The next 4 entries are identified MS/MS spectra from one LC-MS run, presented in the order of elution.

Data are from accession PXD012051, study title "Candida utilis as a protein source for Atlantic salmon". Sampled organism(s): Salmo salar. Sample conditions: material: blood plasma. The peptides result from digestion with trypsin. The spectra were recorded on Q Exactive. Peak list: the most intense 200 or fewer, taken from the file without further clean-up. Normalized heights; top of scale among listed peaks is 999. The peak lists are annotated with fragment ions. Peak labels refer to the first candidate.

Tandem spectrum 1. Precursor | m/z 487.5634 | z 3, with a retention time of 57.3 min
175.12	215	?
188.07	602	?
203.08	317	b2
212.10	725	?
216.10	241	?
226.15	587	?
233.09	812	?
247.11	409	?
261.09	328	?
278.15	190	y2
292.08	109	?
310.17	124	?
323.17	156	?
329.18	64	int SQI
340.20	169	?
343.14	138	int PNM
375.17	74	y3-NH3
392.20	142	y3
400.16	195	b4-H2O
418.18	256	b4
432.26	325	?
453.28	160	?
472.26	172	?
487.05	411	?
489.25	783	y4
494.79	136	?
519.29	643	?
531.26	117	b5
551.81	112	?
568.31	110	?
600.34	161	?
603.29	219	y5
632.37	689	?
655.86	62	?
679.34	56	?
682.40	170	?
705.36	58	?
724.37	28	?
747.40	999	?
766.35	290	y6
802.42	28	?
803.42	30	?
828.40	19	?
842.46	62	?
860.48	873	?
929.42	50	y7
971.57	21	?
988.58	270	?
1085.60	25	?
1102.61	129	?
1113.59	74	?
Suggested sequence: MASQIYYNPNMK with an M+1 precursor (confidence 99%)
Theoretical neutral mass: 1458.6636 Da
Cleavages seen: 8 of 11
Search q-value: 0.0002
Measured neutral mass: 1459.668 Da (M+1 peak)

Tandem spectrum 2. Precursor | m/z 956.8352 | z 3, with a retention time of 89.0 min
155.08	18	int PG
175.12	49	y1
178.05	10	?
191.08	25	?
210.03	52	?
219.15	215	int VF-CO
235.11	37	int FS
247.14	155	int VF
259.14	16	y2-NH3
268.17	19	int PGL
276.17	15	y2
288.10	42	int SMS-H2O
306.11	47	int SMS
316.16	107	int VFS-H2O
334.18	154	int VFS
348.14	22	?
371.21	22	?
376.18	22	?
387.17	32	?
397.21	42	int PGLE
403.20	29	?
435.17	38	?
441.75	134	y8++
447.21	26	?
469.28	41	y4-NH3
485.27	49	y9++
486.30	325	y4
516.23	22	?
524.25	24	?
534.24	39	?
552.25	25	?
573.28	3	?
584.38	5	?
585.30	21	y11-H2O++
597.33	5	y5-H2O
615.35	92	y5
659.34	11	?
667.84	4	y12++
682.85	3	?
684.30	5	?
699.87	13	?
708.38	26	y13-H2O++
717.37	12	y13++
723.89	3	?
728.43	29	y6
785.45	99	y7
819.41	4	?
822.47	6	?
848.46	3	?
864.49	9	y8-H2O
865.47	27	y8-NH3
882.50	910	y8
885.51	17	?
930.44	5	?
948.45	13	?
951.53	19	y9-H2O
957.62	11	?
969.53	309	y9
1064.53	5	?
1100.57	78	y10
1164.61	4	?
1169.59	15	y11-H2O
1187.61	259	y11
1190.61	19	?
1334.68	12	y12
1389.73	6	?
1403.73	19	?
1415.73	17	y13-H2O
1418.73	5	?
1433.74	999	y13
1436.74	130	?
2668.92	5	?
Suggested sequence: TIYTP[Oxidation]ASTVYYRVFSMSPGLEPLTR with an M+3 precursor (confidence 90%)
Theoretical neutral mass: 2864.4419 Da
Cleavages seen: 12 of 24
Measured neutral mass: 2867.484 Da (M+3 peak)

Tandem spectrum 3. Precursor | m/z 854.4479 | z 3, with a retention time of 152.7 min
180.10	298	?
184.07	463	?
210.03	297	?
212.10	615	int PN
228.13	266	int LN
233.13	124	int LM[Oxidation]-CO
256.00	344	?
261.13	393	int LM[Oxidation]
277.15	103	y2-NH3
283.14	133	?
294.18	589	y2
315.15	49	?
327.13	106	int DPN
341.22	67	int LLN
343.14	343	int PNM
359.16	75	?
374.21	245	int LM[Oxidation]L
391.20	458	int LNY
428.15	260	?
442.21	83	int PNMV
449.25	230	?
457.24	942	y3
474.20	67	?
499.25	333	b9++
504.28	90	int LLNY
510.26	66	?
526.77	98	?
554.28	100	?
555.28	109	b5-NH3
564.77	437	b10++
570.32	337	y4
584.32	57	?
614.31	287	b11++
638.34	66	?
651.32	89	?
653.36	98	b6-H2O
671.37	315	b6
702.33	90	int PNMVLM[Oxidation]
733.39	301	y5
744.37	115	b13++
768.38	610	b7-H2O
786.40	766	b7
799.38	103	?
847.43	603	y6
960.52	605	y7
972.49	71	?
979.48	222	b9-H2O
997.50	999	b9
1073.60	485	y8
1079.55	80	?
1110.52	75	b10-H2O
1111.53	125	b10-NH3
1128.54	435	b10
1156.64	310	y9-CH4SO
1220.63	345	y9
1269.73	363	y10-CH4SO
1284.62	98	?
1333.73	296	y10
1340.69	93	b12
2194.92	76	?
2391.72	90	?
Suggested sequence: ESLKNVDPNMVLM[Oxidation]LLNYLYFK with an M+1 precursor (confidence 99%)
Theoretical neutral mass: 2559.3117 Da
Cleavages seen: 13 of 20
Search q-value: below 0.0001
From protein: Heparin cofactor 2 (LOC106603687, A0A1S3RLE8)
Taxon: Salmo salar
Measured neutral mass: 2560.322 Da (M+1 peak)

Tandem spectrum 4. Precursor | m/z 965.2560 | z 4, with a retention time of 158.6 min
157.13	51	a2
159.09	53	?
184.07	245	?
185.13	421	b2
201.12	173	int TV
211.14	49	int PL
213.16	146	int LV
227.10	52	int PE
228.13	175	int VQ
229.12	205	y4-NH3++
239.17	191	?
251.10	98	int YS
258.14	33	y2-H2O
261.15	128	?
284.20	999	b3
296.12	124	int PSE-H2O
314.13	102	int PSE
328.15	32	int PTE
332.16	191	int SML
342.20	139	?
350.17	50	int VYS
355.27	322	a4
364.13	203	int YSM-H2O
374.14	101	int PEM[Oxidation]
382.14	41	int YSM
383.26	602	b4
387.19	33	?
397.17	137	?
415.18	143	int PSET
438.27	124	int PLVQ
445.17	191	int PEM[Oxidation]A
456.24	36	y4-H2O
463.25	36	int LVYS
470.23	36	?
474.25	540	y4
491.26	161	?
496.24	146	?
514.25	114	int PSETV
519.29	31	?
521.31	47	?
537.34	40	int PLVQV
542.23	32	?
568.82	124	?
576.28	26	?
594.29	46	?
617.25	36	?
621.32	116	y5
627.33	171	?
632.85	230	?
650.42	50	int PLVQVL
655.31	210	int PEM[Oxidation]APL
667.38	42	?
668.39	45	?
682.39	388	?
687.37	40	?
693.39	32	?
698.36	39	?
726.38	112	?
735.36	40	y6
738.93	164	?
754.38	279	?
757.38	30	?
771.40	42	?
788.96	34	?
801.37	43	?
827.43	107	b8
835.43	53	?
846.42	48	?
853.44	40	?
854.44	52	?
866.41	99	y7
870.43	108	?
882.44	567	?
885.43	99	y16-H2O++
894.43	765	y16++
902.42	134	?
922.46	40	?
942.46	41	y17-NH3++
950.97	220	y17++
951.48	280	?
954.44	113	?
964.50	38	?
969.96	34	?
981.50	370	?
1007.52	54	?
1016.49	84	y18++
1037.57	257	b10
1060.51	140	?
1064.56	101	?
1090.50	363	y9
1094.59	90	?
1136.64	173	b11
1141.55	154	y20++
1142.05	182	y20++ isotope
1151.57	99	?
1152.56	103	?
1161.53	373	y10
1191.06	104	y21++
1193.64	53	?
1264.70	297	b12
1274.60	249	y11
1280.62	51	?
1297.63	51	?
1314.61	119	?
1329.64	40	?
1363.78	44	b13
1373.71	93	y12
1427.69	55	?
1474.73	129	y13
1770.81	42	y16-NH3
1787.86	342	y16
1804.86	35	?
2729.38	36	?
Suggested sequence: LAVVPEM[Oxidation]APLVQVLVYSMLPSETVIAHSMNFPTEK with an M+1 precursor (confidence 95%)
Theoretical neutral mass: 3855.9865 Da
Cleavages seen: 22 of 34
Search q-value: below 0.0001
From protein: Alpha-2-macroglobulin isoform X1 (LOC106612536, A0ABM3FAW8)
Taxon: Salmo salar
Measured neutral mass: 3856.995 Da (M+1 peak)